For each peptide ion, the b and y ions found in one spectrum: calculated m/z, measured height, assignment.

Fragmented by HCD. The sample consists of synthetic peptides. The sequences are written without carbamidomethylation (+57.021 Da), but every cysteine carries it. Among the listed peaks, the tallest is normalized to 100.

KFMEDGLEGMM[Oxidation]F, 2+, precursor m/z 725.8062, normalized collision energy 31
166.09	19	y1
276.17	5	b2
313.12	100	y2
407.21	5	b3
444.16	10	y3
475.72	4	b8++
501.18	4	y4
504.23	5	b9++
536.25	9	b4
630.23	4	y5
651.28	13	b5
821.39	22	b7
950.43	26	b8
1007.45	67	b9
1138.49	58	b10
1285.53	9	b11

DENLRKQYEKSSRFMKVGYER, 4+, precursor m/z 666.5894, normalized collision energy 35
175.12	100	y1
245.08	39	b2
304.16	4	y2
312.16	4	y5++
359.12	14	b3
376.21	9	y6++
378.70	3	b6++
442.73	19	b7++
467.22	6	y3
496.60	4	y12+++
515.26	3	y8++
524.25	60	y4
539.61	3	y13+++
545.61	3	b13+++
588.79	5	b9++
593.97	3	y14+++
594.64	6	b14+++
623.31	32	y5
628.30	7	b5
636.83	15	y10++
652.83	11	b10++
679.35	7	y16+++
680.35	64	y11++
681.01	5	b16+++
731.38	19	y17+++
744.39	66	y12++
751.41	13	y6
756.40	18	b6
769.08	21	y18+++
787.40	6	b19+++
807.09	46	y19+++
808.91	39	y13++
830.41	3	b20+++
850.11	5	y20+++
882.45	14	y7
884.46	9	b7
890.45	37	y14++
891.45	19	b14++
954.48	4	y15++
1018.52	4	y16++
1029.52	5	y8
1176.56	4	b9

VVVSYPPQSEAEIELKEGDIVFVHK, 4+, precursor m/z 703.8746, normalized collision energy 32
147.11	7	y1
199.14	51	b2
284.17	22	y2
298.21	8	b3
383.24	5	y3
530.31	17	y4
548.31	5	b5
586.33	6	y10++
629.38	3	y5
642.87	12	y11++
707.39	3	y12++
723.38	10	y19+++
742.46	7	y6
755.73	100	y20+++
763.93	9	y13++
828.45	6	y14++
857.49	6	y7
863.97	8	y15++
914.51	12	y8
928.49	6	y16++
972.01	12	y17++
1043.55	18	y9
1084.57	18	y19++
1133.09	22	y20++
1171.65	8	y10

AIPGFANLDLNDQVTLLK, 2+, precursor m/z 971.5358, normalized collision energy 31
147.11	13	y1
185.13	5	b2
260.20	19	y2
282.18	1	b3
339.20	2	b4
373.28	12	y3
474.33	24	y4
486.27	3	b5
557.31	2	b6
573.40	5	y5
671.35	3	b7
701.46	9	y6
784.44	2	b8
802.44	1	y14++
816.48	6	y7
830.95	1	y15++
879.48	100	y16++
899.46	2	b9
930.53	14	y8
936.02	1	y17++
1012.55	1	b10
1043.61	15	y9
1126.59	1	b11
1158.64	29	y10
1271.72	11	y11
1369.67	1	b13
1385.76	14	y12
1456.80	8	y13
1468.74	1	b14
1603.87	1	y14
1660.89	1	y15
1757.94	2	y16

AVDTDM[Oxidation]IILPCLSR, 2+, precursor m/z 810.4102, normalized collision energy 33
171.11	9	b2
175.12	6	y1
262.15	5	y2
286.14	7	b3
375.24	2	y3
387.19	3	b4
502.21	4	b5
535.27	3	y4
632.32	100	y5
649.25	9	b6
745.40	59	y6
762.33	7	b7
858.49	68	y7
875.42	4	b8
971.57	23	y8
988.50	1	b9
1118.61	7	y9
1233.63	6	y10
1334.68	3	y11
1449.71	3	y12

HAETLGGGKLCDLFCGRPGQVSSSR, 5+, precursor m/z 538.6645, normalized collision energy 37
175.12	28	y1
209.10	36	b2
262.15	5	y2
338.15	12	b3
349.18	7	y3
409.21	5	y8++
436.22	25	y4
439.19	34	b4
482.76	6	b10++
487.26	3	y9++
515.77	26	y10++
535.28	12	y5
552.28	9	b5
562.78	5	b11++
595.79	100	y11++
620.29	32	b12++
663.34	6	y6
669.32	46	y12++
713.35	12	y20+++
720.36	8	y7
723.34	6	b8
725.86	9	y13++
783.38	9	y14++
817.42	31	y8
863.39	15	y15++
919.94	13	y16++

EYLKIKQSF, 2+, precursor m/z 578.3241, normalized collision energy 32
166.09	96	y1
253.12	86	y2
293.11	86	b2
375.73	14	y6++
381.18	20	y3
388.24	5	b6++
406.20	15	b3
432.27	22	y7++
495.78	28	b8++
509.27	62	y4
513.80	27	y8++
534.29	8	b4
622.36	64	y5
647.38	23	b5
750.45	100	y6
775.47	9	b6
863.53	75	y7
903.53	15	b7

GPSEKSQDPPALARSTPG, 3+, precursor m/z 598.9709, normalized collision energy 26
155.08	6	b2
173.09	30	y2
242.11	2	b3
274.14	1	y3
351.20	1	y7++
357.67	1	b7++
371.16	4	b4
415.19	12	b8++
435.25	19	y9++
463.71	12	b9++
483.77	100	y10++
499.25	4	b5
512.24	8	b10++
517.27	3	y5
541.29	1	y11++
547.76	9	b11++
586.28	2	b6
588.31	13	y6
604.30	3	b12++
605.31	1	y12++
639.82	1	b13++
701.39	17	y7
712.88	2	y14++
714.34	3	b7
717.87	1	b14++
761.39	1	b15++
772.43	18	y8
777.40	1	y15++
811.91	23	b16++
820.92	7	y16++
829.37	38	b8
869.48	35	y9
926.42	4	b9
966.54	10	y10
1081.56	1	y11
1094.51	1	b11
1296.65	1	y13

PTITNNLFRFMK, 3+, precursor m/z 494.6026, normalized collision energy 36
147.11	61	y1
199.11	50	b2
278.15	16	y2
312.19	10	b3
413.24	8	b4
421.24	3	y6++
425.22	16	y3
478.26	10	y7++
527.28	13	b5
529.29	15	b9++
535.28	11	y8++
581.32	28	y4
585.81	30	y9++
641.33	10	b6
642.35	4	y10++
692.87	10	y11++
728.39	100	y5
841.48	38	y6
955.52	37	y7
1069.56	39	y8
1170.61	62	y9

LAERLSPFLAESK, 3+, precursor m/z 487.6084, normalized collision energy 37
147.11	25	y1
185.13	26	b2
234.14	100	y2
235.64	2	b4++
274.16	1	y5++
314.17	6	b3
335.70	5	b6++
363.19	18	y3
384.22	10	b7++
396.22	7	y7++
434.22	60	y4
457.76	6	b8++
470.27	22	b4
547.31	50	y5
574.33	4	y10++
583.36	8	b5
638.85	13	y11++
670.39	62	b6
674.37	27	y12++
694.38	22	y6
791.43	14	y7
878.46	3	y8
914.51	44	b8
991.55	1	y9
1027.59	1	b9

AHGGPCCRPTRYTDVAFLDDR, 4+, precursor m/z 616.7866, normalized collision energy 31
175.12	20	y1
209.10	36	b2
266.12	3	b3
290.15	39	y2
405.17	2	y3
518.26	4	y4
526.26	1	y9++
543.91	4	b14+++
600.61	2	b16+++
665.33	5	y5
714.67	5	y17+++
725.67	5	b19+++
733.67	7	y18+++
736.36	6	y6
752.68	100	y19+++
784.89	5	y13++
798.37	3	y20+++
835.43	8	y7
900.41	4	b16++
973.94	2	b17++

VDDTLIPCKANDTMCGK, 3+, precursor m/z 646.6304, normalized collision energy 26
147.11	1	y1
204.13	1	y2
215.10	8	b2
330.13	5	b3
364.16	2	y3
413.17	3	y7++
431.18	6	b4
495.21	1	y4
512.73	1	y9++
544.26	11	b5
592.75	4	y10++
596.25	4	y5
641.27	100	y11++
657.35	5	b6
697.81	30	y12++
711.28	1	y6
754.36	8	y13++
804.88	8	y14++
825.32	2	y7
862.39	20	y15++
896.36	3	y8
919.91	15	y16++
1024.46	2	y9
1184.49	1	y10
1281.54	7	y11

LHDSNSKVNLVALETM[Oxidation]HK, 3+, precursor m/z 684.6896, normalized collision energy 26
147.11	9	y1
251.15	70	b2
472.75	6	y8++
498.25	8	b9++
532.25	16	y4
554.79	33	b10++
604.33	45	b11++
639.84	24	b12++
654.28	7	b6
661.30	21	y5
760.91	7	b14++
774.38	24	y6
811.43	7	b15++
843.95	17	y15++
845.42	84	y7
881.45	7	b8
901.46	100	y16++
944.49	57	y8
1171.61	16	y10

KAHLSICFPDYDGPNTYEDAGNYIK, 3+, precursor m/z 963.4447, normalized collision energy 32
147.11	26	y1
200.14	7	b2
260.20	27	y2
269.16	2	y4++
269.16	2	b5++
325.70	3	b6++
337.20	15	b3
405.72	15	b7++
423.26	15	y3
450.28	30	b4
479.25	16	b8++
537.30	28	y4
537.31	28	b5
585.29	20	b10++
594.32	37	y5
644.30	4	y11++
650.40	36	b6
665.36	67	y6
666.82	3	b11++
692.82	23	y12++
721.33	7	y13++
724.34	5	b12++
752.85	9	b13++
780.39	49	y7
801.37	5	b14++
810.43	42	b7
858.40	6	b15++
908.92	6	b16++
909.43	83	y8
957.50	100	b8
966.42	15	y17++
1039.95	3	y18++
1072.49	75	y9
1112.49	3	b19++
1169.58	32	b10
1173.54	43	y10
1233.54	3	b22++
1287.59	21	y11
1332.64	9	b11
1384.64	24	y12
1441.66	29	y13
1447.67	25	b12
1504.69	22	b13
1556.69	12	y14
1719.75	4	y15
1931.83	4	y17